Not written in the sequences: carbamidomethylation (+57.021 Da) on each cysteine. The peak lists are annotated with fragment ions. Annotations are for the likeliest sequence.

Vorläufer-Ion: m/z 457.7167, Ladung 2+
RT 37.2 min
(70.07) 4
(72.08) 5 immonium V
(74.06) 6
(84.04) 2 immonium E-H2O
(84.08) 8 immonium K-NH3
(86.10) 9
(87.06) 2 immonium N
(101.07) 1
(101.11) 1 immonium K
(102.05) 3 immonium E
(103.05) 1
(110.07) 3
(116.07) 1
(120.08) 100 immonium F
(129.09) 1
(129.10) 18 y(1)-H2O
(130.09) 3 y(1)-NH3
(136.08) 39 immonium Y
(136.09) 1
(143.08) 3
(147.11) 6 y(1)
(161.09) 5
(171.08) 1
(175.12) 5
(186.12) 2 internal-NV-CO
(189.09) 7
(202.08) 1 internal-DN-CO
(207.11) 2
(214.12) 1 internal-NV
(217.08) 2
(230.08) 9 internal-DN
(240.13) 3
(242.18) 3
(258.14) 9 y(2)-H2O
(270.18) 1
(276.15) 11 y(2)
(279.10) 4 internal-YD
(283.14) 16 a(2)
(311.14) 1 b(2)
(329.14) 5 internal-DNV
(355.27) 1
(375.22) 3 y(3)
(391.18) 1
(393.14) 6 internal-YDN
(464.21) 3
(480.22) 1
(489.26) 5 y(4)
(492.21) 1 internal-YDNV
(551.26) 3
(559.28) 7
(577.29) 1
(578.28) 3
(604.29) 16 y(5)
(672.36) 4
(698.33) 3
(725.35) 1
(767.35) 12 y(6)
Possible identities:
* FYDNVEK | near certain, 99%
Molecular formula: C42H59N9O14
Theoretical neutral mass: 913.4181 Da
Explained intensity: 77%
Bond coverage: 6 of 6
From protein: MFI2 (MEDL_31881, A0A8S3SAT8)
Taxon: Mytilus edulis
Stretches of unproven order: none

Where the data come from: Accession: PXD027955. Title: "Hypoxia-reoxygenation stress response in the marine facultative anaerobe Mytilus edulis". The biological material was derived from Mytilus edulis. Conditions of this sample: material: digestive gland mitochondria; extract: phosphoprotein enrichment; treatment: hypoxia-reoxygenation (10 min anoxia, 15 min reoxygenation). Protease: trypsin. Acquisition instrument: Q Exactive.